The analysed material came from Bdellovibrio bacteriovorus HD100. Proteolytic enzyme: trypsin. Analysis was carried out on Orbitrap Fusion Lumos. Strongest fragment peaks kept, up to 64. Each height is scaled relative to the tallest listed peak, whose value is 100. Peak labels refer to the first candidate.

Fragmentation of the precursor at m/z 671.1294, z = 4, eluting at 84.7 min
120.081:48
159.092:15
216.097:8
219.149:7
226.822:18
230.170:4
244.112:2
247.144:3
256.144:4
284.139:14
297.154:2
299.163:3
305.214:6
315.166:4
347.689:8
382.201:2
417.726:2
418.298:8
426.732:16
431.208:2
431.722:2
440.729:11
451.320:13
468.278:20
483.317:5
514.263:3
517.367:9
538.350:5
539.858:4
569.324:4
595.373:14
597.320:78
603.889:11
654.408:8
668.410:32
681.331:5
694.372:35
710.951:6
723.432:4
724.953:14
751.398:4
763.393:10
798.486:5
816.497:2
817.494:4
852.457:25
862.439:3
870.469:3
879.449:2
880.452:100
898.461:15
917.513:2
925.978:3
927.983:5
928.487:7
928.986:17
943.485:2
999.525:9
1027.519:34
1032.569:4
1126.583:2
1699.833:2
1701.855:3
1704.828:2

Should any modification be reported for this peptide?
Yes. To be listed: a TMTpro tag on the N-terminus, a TMTpro tag on K2, oxidation on M9 and a TMTpro tag on K16.

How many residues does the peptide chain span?
16 residues.

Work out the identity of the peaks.
- 120.081: imm. F
- 216.097: int. AGS
- 305.214: whole tag
- 418.298: b1
- 451.320: y1
- 483.317: b3^2
- 538.350: y2
- 539.858: b4^2
- 595.373: y3
- 603.889: b5^2
- 668.410: b6^2
- 723.432: y5
- 724.953: b7^2
- 798.486: b8^2

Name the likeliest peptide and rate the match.
[TMTpro]-LK[TMTpro]DLQEIFM[Oxidation]DTGAGSK[TMTpro] - 99%

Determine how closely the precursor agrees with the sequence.
Compared with the calculated m/z (671.1305), the error amounts to -1.6 ppm.